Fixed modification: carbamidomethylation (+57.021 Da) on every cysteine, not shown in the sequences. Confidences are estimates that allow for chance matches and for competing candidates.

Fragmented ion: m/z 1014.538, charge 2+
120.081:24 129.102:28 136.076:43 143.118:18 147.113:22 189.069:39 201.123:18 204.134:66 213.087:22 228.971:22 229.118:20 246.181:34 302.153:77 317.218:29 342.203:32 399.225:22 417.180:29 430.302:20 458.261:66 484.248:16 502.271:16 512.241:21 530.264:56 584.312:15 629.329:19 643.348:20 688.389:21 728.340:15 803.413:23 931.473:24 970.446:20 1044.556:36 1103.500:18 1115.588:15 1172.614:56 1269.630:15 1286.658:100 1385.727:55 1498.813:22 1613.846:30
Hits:
1. MGILDLVNGALQDEELIGK (confidence 99%)
Share of listed intensity explained: 69% | Cleavages seen: 16 of 18 | Neutral mass: 2027.061 Da | Order not shown by the fragments: M1-G2
Ion assignments: 147.11 -> y1, 204.13 -> y2, 317.22 -> y3, 430.30 -> y4, 688.39 -> y6, 803.41 -> y7, 931.47 -> y8, 1044.56 -> y9, 1115.59 -> y10, 1172.61 -> y11, 1286.66 -> y12, 1385.73 -> y13, 1498.81 -> y14, 1613.85 -> y15, 189.07 -> b2, 302.15 -> b3, 530.26 -> b5, 643.35 -> b6, 129.10 -> y1-H2O, 1269.63 -> y12-NH3, 502.27 -> a5, 201.12 -> int LD-CO, 229.12 -> int LD, 342.20 -> int ILD, 399.23 -> int GILD

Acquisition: Experimental condition: organism: Metallosphaera javensis; material: whole cells; treatment: none (host monoculture). The digesting enzyme was trypsin. Instrument = Orbitrap Exploris 480; fragmentation = HCD.